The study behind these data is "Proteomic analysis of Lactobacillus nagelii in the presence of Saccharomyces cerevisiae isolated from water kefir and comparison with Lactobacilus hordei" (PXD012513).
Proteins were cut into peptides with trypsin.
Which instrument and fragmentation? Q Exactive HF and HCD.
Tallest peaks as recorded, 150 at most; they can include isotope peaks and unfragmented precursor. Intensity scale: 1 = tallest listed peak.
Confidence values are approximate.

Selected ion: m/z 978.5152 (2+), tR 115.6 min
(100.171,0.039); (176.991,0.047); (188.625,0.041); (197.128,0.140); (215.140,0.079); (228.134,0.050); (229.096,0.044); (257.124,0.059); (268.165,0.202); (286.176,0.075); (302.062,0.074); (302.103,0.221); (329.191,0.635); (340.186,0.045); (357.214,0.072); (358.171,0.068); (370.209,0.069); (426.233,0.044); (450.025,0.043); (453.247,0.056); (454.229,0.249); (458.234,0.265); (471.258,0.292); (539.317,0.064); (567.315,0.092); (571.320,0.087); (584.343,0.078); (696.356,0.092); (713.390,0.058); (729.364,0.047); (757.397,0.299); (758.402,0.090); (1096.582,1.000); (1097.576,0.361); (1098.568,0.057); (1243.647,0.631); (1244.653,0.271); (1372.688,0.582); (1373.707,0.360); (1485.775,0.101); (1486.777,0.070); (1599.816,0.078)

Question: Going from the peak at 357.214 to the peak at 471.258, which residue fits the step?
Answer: The gap amounts to 114.044; the matching residue is asparagine (N) at residue mass 114.043.

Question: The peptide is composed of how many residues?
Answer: Residues: 17.

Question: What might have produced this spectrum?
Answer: ITAANLEFPEIWIEPGR
Confidence: confident, 99%

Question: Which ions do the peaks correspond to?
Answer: 197.128 [b2-H2O], 215.140 [b2], 228.134 [internal NL], 257.124 [internal AAN], 268.165 [b3-H2O], 286.176 [b3], 329.191 [y3], 340.186 [internal PEI], 357.214 [b4], 358.171 [internal TAAN], 370.209 [internal AANL], 453.247 [b5-H2O], 454.229 [b5-NH3], 458.234 [y4], 471.258 [b5], 567.315 [b6-NH3], 571.320 [y5], 584.343 [b6], 696.356 [b7-NH3], 713.390 [b7], 757.397 [y6], 758.402 [y6 isotope], 1096.582 [y9], 1097.576 [y9 isotope], 1243.647 [y10], 1244.653 [y10 isotope], 1372.688 [y11], 1485.775 [y12], 1486.777 [y12 isotope], 1599.816 [y13]